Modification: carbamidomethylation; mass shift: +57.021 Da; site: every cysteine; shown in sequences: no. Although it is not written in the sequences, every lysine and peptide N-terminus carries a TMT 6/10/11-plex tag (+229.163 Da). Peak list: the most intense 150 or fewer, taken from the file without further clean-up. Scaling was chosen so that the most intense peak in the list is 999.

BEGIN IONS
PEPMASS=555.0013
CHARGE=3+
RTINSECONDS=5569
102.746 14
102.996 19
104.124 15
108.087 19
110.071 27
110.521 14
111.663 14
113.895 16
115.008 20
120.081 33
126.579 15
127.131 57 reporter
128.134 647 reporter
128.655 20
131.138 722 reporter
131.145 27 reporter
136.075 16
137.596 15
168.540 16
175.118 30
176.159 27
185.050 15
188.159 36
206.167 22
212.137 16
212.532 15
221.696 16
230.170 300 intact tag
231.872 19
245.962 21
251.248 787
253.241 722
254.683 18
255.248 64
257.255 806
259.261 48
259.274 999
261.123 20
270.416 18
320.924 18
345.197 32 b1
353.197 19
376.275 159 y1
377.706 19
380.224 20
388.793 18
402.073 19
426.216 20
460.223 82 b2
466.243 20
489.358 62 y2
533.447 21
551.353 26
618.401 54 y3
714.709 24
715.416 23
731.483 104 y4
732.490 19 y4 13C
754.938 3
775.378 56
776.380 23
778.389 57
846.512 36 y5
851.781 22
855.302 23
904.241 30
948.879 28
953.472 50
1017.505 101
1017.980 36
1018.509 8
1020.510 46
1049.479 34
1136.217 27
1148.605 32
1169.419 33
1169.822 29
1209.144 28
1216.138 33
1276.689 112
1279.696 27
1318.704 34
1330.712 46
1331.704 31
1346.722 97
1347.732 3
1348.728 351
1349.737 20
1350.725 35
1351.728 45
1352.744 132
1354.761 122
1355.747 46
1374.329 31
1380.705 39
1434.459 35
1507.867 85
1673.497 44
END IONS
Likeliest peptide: DDKDLEIK 0.90
Elemental formula: C65[13C]12H130N13[15N]3O23
Calculated mass: 1661.9808 Da
Mass error: +0.7 ppm
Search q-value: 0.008
Residues the ladder does not order: none

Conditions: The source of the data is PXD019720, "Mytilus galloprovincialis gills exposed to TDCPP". Species sampled: Mytilus galloprovincialis. The sample: run type: fraction series; material: gills; mixed conditions: control, solvent control (acetone) and TDCPP 10 µg/L at 7 and 28 days; extract: high pH reversed-phase peptide fraction; fraction: fraction 3. Protease for the digest: trypsin. The instrument was LTQ Orbitrap Elite.